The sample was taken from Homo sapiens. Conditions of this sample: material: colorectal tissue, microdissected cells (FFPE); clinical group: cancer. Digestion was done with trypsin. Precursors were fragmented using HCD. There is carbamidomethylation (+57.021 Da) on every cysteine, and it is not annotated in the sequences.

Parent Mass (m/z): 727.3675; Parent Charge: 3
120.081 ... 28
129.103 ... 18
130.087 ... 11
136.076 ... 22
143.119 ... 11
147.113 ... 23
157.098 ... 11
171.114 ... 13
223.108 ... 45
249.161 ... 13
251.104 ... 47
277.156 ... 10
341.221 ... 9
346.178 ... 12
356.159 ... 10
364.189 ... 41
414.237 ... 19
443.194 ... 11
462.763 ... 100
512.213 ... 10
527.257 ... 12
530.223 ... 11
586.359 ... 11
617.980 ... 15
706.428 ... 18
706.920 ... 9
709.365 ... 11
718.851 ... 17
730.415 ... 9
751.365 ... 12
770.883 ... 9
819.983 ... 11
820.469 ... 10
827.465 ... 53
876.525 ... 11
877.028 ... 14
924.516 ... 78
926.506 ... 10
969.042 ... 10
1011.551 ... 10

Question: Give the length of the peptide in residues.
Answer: Peptide length = 21 residues.

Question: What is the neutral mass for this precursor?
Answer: 2179.081 Da, the result of (m/z minus 1.00728) times 3.

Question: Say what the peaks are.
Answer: y1 (147.113), y5 (586.359), y7 (730.415), y8 (827.465), y8 2+ (414.237), y9 (924.516), y9 2+ (462.763), y10 (1011.551), y16 2+ (770.883), b2 (251.104), b3 (364.189), b4 (527.257), y1-H2O (129.103), y1-NH3 (130.087), y15-NH3 2+ (718.851), b3-H2O (346.178), b6-H2O (709.365), a2 (223.108), int. YL-CO (249.161), int. YL (277.156), int. PSGN (356.159), int. PSGNSS (530.223), Y immonium (136.076)

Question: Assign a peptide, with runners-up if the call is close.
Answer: SYLYLSPSGNSSPPGSPTLQK
Match probability: 99%